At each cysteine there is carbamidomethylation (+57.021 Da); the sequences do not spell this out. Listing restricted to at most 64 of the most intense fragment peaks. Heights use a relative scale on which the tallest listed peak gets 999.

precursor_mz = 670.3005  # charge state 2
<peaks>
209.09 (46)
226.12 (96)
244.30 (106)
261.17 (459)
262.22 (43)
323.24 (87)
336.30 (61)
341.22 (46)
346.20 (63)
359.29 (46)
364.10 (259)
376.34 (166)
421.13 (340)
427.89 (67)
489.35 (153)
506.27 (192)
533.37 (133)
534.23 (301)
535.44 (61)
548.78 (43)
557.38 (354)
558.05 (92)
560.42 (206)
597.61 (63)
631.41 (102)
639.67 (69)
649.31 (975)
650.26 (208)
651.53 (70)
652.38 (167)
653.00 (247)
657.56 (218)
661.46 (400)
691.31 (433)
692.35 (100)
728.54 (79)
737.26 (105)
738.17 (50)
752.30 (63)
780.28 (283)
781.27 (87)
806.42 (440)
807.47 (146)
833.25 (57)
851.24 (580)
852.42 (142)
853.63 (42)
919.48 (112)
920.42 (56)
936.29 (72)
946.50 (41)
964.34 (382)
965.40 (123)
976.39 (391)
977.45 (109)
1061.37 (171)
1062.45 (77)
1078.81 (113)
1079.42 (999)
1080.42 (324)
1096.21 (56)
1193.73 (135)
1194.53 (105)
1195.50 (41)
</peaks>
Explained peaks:
| m/z | ion |
|---|---|
| 209.09 | b2-H2O |
| 261.17 | y2 |
| 336.30 | a3 |
| 359.29 | y3-NH3 |
| 364.10 | b3 |
| 376.34 | y3 |
| 421.13 | b4 |
| 489.35 | y4 |
| 506.27 | a5 |
| 534.23 | b5 |
| 557.38 | y10^2+ |
| 560.42 | y5 |
| 649.31 | b6 |
| 650.26 | b6 iso1 |
| 661.46 | precursor-H2O^2+ |
| 691.31 | y6 |
| 692.35 | y6 iso1 |
| 752.30 | a7 |
| 780.28 | b7 |
| 781.27 | b7 iso1 |
| 806.42 | y7 |
| 807.47 | y7 iso1 |
| 833.25 | b8-H2O |
| 851.24 | b8 |
| 852.42 | b8 iso1 |
| 919.48 | y8 |
| 920.42 | y8 iso1 |
| 946.50 | b9-H2O |
| 964.34 | b9 |
| 965.40 | b9 iso1 |
| 976.39 | y9 |
| 977.45 | y9 iso1 |
| 1061.37 | b10-H2O |
| 1079.42 | b10 |
| 1080.42 | b10 iso1 |
Assignment: [Gln->pyro-Glu]-QDHGLDMALDNK
Match probability: 0.99
Precursor error: -0.7 ppm; Observed mass: 1338.586 Da

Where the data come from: Sample species: Oryza sativa. The sample: material: undifferentiated cultured cells; extract: tryptic digest. The sample was digested using trypsin. These spectra were measured on LTQ Orbitrap. Fragments were measured at unit resolution, so match them within 0.5 m/z.